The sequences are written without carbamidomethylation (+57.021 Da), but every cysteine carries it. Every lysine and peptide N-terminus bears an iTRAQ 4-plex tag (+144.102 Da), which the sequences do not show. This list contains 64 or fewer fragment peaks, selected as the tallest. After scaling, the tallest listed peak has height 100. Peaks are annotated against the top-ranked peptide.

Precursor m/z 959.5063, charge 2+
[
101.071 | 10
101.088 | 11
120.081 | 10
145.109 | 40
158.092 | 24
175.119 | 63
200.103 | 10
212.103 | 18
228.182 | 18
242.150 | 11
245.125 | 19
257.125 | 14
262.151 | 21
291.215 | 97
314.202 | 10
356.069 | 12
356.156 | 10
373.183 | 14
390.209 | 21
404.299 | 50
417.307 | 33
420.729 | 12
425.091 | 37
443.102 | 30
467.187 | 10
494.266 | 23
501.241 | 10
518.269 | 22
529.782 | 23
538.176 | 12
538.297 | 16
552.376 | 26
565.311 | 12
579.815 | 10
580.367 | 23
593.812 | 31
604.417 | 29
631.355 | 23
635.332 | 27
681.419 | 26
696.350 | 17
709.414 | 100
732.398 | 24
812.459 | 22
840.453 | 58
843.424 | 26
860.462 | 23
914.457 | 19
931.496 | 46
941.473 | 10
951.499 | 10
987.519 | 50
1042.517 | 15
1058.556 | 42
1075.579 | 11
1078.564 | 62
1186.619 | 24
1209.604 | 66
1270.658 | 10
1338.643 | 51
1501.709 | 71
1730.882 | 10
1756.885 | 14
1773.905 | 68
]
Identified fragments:
  101.071 imm. Q
  120.081 imm. F
  145.109 tag ion
  158.092 y1-NH3
  175.119 y1
  200.103 int(AQ)
  242.150 int(LQ)
  245.125 y2-NH3
  257.125 int(QQ)
  262.151 y2
  373.183 y3-NH3
  390.209 y3
  417.307 b1
  501.241 y4-NH3
  518.269 y4
  529.782 b6^2
  552.376 a2
  580.367 b2
  593.812 b7^2
  631.355 y5
  635.332 b8-H2O^2
  681.419 a3
  709.414 b3
  732.398 y6
  812.459 a4
  840.453 b4
  843.424 y7-NH3
  860.462 y7
  931.496 y8
  987.519 b5
  1058.556 b6
  1078.564 y9
  1186.619 b7
  1209.604 y10
  1338.643 y11
  1501.709 y12
Peptide matches:
* KYEMFAQTLQQSR, probability 0.99
Elemental formula: C79[13C]6H136N22[15N]2O24S
Calculated mass: 1917.0022 Da
Precursor error: -2.2 ppm
Matched intensity: 66%
Bonds covered: 12 of 12
Taxon: Mus musculus
Residues the ladder does not order: none

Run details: The analysed material came from Mus musculus. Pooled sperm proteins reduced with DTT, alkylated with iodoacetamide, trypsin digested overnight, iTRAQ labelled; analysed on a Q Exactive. enzyme=trypsin. Source instrument: Q Exactive.